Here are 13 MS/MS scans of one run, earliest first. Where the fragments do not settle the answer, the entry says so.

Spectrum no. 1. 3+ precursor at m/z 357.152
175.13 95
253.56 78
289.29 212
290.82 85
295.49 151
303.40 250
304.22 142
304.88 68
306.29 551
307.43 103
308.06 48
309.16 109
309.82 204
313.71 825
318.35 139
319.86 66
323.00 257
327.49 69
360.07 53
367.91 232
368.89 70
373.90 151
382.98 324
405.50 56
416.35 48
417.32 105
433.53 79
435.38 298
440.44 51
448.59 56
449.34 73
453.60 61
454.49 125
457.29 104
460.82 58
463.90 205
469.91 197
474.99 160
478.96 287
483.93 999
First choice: unidentified

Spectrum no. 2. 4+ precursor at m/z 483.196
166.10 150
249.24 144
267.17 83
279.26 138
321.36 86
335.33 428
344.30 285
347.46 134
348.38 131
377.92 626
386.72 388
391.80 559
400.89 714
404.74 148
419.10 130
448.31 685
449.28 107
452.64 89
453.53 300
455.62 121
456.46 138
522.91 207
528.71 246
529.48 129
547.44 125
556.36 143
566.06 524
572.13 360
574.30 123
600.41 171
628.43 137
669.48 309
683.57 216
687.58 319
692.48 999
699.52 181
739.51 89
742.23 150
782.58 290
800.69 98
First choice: DTEEEDFHVDQVTTVK and a calcium ion in place of two protons (+37.947 Da), position not fixed by the fragments
How sure: 0.40
Competing matches: none in contention
Peak identities:
y3	347.46
y4	448.31
y4 iso1	449.28
y5	547.44
y14+++	572.13
b10++	628.43
b11++	692.48
b12++	742.23

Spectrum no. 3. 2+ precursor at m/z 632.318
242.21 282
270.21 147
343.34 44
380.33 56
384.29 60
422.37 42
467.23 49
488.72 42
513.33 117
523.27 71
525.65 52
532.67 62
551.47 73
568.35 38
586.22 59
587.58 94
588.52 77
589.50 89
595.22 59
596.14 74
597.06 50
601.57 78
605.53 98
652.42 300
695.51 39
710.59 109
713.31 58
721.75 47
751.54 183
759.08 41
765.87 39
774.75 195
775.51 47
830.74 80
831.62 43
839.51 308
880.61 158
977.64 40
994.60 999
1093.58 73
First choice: (+57.02)-IAELQTEFQK
How sure: 0.80
Competing matches: none in contention
Peak identities:
b2	242.21
a3	343.34
y3	422.37
y4	551.47
y5	652.42
b6-H2O	695.51
b6	713.31
y9	1093.58

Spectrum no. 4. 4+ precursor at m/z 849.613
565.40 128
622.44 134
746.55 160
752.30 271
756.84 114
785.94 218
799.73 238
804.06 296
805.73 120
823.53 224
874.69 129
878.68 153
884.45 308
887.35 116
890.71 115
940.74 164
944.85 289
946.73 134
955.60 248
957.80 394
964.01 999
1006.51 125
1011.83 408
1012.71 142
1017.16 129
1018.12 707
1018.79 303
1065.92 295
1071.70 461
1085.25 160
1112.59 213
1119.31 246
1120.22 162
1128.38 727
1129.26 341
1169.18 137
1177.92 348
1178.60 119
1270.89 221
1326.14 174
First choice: SPC(+57.02)YGYQWVSEEHEEAH(+57.02)HTAYLVFSPSK
How sure: 0.10
Competing matches: SPC(+57.02)YGYQWVSEEHEEAHH(+57.02)TAYLVFSPSK [0.10]; SPC(+57.02)YGYQWVSEEH(+57.02)EEAHHTAYLVFSPSK [0.05]
Peak identities (first sequence):
y5 or b5	565.40
y15++	887.35
y8	940.74
y23+++ or b23+++	944.85
y16++	955.60
y9	1011.83
y9 iso1	1012.71
y25+++	1018.12
y10	1112.59
y19-H2O++	1119.31
y19++	1128.38
y20++	1177.92
y21++	1270.89

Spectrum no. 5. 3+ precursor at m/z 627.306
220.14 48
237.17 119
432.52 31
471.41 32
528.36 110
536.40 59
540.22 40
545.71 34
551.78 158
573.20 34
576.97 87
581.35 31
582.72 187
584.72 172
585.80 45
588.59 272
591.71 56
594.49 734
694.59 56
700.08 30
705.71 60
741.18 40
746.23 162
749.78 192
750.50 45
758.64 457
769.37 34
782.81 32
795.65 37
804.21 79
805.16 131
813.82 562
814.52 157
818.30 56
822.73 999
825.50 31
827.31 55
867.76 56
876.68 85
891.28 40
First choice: VHQYFNVELIQPGAVK + a potassium ion in place of a proton (+37.956 Da) (site open)
How sure: 0.90
Competing matches: none in contention
Organism: Homo sapiens
Peak identities:
b2	237.17
y5	471.41
b8++ or b4	528.36
y6-H2O	581.35
b9++	584.72
y15+++ or y11-H2O++	594.49
y13-H2O++ or y13-NH3++	749.78
y13++	758.64
y14++	822.73
y8	825.50
y15++	891.28

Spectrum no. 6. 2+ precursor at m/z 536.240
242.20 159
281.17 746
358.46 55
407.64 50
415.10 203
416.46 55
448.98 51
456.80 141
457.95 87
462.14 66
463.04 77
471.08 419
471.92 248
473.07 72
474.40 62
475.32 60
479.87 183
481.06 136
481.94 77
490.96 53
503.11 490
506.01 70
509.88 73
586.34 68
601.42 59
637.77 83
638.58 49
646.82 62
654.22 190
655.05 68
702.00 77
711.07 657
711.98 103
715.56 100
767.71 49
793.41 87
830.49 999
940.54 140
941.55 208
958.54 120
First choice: none found

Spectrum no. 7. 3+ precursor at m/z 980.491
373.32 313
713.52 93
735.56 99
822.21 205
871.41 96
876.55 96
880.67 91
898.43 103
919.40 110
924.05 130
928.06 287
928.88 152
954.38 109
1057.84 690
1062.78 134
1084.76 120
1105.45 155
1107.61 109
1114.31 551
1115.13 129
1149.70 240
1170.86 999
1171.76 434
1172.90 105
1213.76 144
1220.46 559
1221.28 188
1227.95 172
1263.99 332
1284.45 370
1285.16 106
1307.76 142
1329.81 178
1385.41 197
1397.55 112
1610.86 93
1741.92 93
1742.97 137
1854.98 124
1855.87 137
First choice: unassigned

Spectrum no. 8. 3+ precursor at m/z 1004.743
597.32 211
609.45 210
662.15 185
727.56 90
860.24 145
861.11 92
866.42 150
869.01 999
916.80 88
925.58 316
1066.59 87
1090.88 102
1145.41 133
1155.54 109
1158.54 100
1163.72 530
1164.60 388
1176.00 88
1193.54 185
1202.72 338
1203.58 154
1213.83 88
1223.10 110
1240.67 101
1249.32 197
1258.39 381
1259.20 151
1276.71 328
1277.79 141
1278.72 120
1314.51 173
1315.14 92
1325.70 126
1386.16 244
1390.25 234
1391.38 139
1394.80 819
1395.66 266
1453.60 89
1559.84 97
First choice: no confident match

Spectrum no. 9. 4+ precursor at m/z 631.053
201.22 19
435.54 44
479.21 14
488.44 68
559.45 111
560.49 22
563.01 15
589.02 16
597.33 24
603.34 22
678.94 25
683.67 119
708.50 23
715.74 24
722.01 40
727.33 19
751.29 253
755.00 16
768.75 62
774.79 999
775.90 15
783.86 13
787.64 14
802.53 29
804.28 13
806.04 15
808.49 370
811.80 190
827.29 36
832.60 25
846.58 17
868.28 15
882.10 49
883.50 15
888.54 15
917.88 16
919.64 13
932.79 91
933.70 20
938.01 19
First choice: VTASDPLDTLGSEGALSPGGVASLLR with a calcium ion in place of two protons (+37.947 Da) (unlocalised)
How sure: 0.40
Competing matches: none in contention
Peak identities:
y9++	435.54
y4	488.44
y5	559.45
y5 iso1	560.49
y7	715.74
b16-H2O++	774.79
y17-H2O++	802.53
y17++	811.80
b17++	827.29
b20++	932.79

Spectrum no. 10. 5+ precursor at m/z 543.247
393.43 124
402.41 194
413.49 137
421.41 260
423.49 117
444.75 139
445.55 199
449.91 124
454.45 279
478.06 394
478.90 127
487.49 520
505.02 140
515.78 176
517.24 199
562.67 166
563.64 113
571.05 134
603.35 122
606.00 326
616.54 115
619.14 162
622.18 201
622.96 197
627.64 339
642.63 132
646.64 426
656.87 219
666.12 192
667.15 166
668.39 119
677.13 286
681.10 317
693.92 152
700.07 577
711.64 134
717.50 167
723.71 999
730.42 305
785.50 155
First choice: none found

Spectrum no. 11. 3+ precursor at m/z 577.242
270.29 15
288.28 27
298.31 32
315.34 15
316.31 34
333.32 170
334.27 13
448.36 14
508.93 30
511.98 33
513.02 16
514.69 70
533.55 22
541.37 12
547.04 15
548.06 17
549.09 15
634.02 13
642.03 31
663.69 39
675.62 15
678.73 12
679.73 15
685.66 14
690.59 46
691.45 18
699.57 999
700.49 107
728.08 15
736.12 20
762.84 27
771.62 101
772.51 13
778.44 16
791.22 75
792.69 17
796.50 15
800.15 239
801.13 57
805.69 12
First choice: unknown

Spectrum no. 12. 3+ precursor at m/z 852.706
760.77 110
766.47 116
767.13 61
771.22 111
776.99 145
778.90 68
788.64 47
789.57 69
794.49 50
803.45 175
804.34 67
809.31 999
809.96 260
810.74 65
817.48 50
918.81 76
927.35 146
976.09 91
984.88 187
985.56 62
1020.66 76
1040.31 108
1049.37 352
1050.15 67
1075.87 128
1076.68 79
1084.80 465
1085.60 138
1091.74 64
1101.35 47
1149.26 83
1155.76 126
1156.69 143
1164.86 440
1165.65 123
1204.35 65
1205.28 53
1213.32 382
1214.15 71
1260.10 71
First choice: none found

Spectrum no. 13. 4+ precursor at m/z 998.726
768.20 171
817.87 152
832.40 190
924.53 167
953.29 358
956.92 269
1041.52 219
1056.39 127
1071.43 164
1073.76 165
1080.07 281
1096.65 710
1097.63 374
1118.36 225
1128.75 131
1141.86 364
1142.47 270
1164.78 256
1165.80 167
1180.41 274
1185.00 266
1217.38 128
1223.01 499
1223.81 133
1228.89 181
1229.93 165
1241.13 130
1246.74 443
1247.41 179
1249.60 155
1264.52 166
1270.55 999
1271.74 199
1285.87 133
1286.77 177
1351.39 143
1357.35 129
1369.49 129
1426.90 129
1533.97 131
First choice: AIAANEADAVTLDAGLVYDAYLAPNNLKPVVAEFYGSK with a potassium ion in place of a proton (+37.956 Da) (unlocalised)
How sure: 0.40
Competing matches: none in contention
Peak identities:
b19++	956.92
y19++	1041.52
b21++ or y30-H2O+++	1073.76
y10	1096.65
y10 iso1	1097.63
y32+++	1141.86
y21++	1180.41
y34+++	1223.01
y35+++	1246.74
y26++	1426.90
y28++	1533.97

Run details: Source organism: Homo sapiens. Sample conditions: material: cerebrospinal fluid; clinical group: pneumococcal meningitis; time: hospital admission, before antibiotics. Protein digestion was performed with trypsin. Run on LTQ Orbitrap, fragmented with CID. Fragments were measured at unit resolution, so match them within 0.5 m/z.